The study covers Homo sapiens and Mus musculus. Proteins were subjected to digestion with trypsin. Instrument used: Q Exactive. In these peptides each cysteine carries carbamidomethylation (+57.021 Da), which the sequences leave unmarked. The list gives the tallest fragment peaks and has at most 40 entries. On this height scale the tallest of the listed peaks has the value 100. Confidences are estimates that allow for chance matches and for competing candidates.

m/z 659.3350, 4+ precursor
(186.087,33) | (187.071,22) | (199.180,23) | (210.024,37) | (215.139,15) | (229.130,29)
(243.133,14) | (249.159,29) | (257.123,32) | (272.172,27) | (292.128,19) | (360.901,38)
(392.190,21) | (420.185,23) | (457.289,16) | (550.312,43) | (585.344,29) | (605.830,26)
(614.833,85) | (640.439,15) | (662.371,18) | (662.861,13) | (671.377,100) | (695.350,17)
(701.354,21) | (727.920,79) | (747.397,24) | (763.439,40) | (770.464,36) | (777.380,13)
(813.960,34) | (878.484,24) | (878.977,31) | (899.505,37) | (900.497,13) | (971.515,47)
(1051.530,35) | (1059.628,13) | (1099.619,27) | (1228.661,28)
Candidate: GAGAYICGEETALIESIEGKQGKPR
Match probability: 99%
PTMs: only the fixed ones
Chemical formula: C112H184N32O39S
Calculated monoisotopic mass: 2633.3119 Da
Precursor mass error: -0.4 ppm
Intensity explained: 79%
Backbone bonds with an ion: 17 of 24
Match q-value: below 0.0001
Precursor neutral mass: 2633.311 Da
Residues the ladder does not order: G1-G3, G8-E9, S16-I17, G19-K20, G22-K23, P24-R25
Labelled peaks: 272.17 [y2], 457.29 [y4], 585.34 [y5], 770.46 [y7], 899.51 [y8], 1099.62 [y10], 550.31 [y10(2+)], 1228.66 [y11], 614.83 [y11(2+)], 671.38 [y12(2+)], 727.92 [y13(2+)], 763.44 [y14(2+)], 813.96 [y15(2+)], 878.48 [y16(2+)], 971.52 [y18(2+)], 1051.53 [y19(2+)], 701.35 [y19(3+)], 186.09 [b3], 257.12 [b4], 420.19 [b5], 605.83 [y11-18(2+)], 662.37 [y12-18(2+)], 662.86 [y12-17(2+)], 229.13 [a4], 392.19 [a5], 187.07 [int(GE)], 215.14 [int(IE-28)], 243.13 [int(IE)], 292.13 [int(GAY)]